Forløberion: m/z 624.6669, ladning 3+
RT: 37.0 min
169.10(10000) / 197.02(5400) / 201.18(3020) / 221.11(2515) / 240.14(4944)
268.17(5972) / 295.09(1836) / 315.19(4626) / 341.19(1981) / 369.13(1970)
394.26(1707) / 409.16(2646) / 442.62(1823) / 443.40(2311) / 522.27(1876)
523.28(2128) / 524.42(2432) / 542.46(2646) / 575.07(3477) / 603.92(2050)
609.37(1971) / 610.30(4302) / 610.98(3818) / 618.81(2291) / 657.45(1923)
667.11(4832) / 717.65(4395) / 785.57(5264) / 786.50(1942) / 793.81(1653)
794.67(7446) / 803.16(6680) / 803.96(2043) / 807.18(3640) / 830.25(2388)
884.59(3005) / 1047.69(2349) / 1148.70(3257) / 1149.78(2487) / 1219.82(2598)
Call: D(-h2o)VAGNTLATYVQDVKPAK, probability 0.90
Mods: dehydration on D1; Calculated monoisotopic mass: 1870.9789 Da; Explained intensity: 70%; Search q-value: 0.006; Protein: SLH domain-containing protein (Ccel_3398, B8I1Q1); Position in protein: 749-766
Peak identities: 169.10 = a2 | 803.16 = y15++ | 268.17 = b3 | 197.02 = b2 | 785.57 = y7 | 240.14 = a3 | 667.11 = y12++ | 315.19 = y3 | 717.65 = y13++ | 610.30 = y11++ | 575.07 = y10++ | 1148.70 = y10 | 201.18 = y2-NH3 | 884.59 = y8 | 542.46 = y5 | 1219.82 = y11 | 1149.78 = y10 iso1 | 524.42 = y9++ or y5-H2O | 1047.69 = y9 | 443.40 = y4 | 618.81 = prec-H2O+++ | 523.28 = b6-NH3 | 786.50 = y7 iso1 | 657.45 = y6 | 522.27 = b6-H2O

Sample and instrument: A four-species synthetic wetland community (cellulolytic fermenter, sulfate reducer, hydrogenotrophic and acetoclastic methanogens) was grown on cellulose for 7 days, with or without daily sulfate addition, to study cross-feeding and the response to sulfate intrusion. Experimental condition: organism: Ruminiclostridium cellulolyticum + Desulfovibrio vulgaris + Methanospirillum hungatei + Methanosaeta concilii; strain: H10 + Hildenborough + JF-1 + GP6; material: cells (quad-culture cell pellet); medium: modified VM medium with 10 g/L cellulose. The enzyme used for digestion was trypsin. MS instrument: LTQ Orbitrap Elite | fragmentation: HCD. Fragment masses are of low resolution, good to about 0.5 m/z.